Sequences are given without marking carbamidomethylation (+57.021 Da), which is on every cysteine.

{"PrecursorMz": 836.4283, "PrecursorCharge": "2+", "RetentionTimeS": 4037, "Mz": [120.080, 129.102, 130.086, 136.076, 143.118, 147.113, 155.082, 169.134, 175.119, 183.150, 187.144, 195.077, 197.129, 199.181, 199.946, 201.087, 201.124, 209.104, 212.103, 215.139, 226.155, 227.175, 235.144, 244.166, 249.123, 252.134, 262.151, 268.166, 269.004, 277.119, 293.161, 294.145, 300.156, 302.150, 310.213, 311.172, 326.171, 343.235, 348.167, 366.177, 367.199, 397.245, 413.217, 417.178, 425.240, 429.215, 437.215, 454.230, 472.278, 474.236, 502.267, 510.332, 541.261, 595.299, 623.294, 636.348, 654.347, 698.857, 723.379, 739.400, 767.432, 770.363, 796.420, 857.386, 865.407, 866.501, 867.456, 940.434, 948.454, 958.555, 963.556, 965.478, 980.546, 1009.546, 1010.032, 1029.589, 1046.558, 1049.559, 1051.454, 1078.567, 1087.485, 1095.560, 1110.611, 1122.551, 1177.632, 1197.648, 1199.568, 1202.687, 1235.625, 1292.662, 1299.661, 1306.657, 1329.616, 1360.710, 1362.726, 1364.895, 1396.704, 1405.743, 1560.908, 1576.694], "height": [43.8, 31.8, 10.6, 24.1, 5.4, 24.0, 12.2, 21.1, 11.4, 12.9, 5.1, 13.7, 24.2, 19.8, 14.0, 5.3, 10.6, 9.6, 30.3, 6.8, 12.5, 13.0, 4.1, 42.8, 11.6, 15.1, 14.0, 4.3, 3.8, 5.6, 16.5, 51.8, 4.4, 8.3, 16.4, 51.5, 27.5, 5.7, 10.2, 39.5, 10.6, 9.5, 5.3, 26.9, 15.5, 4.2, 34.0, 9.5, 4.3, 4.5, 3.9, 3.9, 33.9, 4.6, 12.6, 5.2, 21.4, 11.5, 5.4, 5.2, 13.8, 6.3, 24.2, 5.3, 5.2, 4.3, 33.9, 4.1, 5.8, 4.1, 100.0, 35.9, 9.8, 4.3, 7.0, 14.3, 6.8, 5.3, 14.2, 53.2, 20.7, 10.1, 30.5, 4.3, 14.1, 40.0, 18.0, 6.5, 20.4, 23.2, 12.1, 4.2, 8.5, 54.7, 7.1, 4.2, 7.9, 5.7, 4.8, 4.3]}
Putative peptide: DLHAWFSTELEVPK
Estimated probability: 0.99
Other candidates: n/a
Modifications: none | Chemical formula: C78H114N18O23 | Error: +6.9 ppm | Share of listed intensity explained: 22% | Cleavages seen: 9 of 13 | Order not fixed by the main ion series: D1-H3, S7-E9
Matched peaks: [(147.113, "y1"), (244.166, "y2"), (343.235, "y3"), (472.278, "y4"), (1049.559, "y9"), (1235.625, "y10"), (1306.657, "y11"), (366.177, "b3"), (437.215, "b4"), (623.294, "b5"), (770.363, "b6"), (1087.485, "b9"), (1329.616, "b11"), (129.102, "y1-H2O"), (130.086, "y1-NH3"), (226.155, "y2-H2O"), (348.167, "b3-H2O"), (940.434, "b8-H2O"), (201.124, "a2"), (595.299, "a5"), (120.080, "imm F")]
Looks chimeric with: NPVYSFPVLLSSGYK, 2+, precursor 835.95. Ions: b2 212.103, b3 311.172, y3 367.199, y4 454.230, b4 474.236, y5 541.261, y6 654.347, y7 767.432, y8 866.501, y9 963.556, y11 1197.648, y12 1360.710

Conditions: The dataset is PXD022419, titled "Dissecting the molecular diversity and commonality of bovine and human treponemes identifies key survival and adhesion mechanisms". Conditions of this sample: organism: Treponema phagedenis; material: cell pellet. enzyme=trypsin. The mass spectrometer was Q Exactive.